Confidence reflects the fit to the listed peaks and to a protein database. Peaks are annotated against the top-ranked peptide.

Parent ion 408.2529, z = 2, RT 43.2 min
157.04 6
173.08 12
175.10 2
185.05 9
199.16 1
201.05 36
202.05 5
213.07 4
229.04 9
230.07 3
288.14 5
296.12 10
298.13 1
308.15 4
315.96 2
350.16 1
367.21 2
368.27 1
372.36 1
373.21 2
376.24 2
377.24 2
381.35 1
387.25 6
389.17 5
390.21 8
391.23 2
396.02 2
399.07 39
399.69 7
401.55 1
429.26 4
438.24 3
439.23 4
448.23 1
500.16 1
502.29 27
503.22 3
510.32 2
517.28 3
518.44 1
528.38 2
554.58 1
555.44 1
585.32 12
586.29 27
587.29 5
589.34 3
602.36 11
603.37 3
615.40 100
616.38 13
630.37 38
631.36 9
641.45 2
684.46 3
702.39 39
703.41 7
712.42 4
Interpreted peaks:
- 175.10: y1
- 288.14: y2
- 387.25: y3
- 502.29: y4
- 615.40: y5
- 308.15: y5^2+
- 702.39: y6
- 201.05: b2
- 429.26: b4
- 528.38: b5
- 157.04: y1-H2O
- 684.46: y6-H2O
- 296.12: b3-H2O
- 173.08: a2
- 399.07: precursor-H2O^2+
- 503.22: y4 isotope
- 616.38: y5 isotope
- 703.41: y6 isotope
Ranked matches:
  ISLDVIR, probability 0.75
  ISIDVIR, probability 0.20
Mass alone cannot separate the I and L versions.
Observed mass: 814.491 Da

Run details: Experimental condition: run type: fraction series; organism: Methanosaeta and Candidatus Velamenicoccus archaeovorus (enrichment culture); material: cells; medium: methanogenic medium with limonene as carbon source; extract: 10 000 S pellet (10kS cells); fraction: gel slice 01. Digestion enzyme: trypsin. Mass spectrometer LTQ Orbitrap Velos, fragmentation CID. MS2 resolution: low (0.5 m/z tolerance).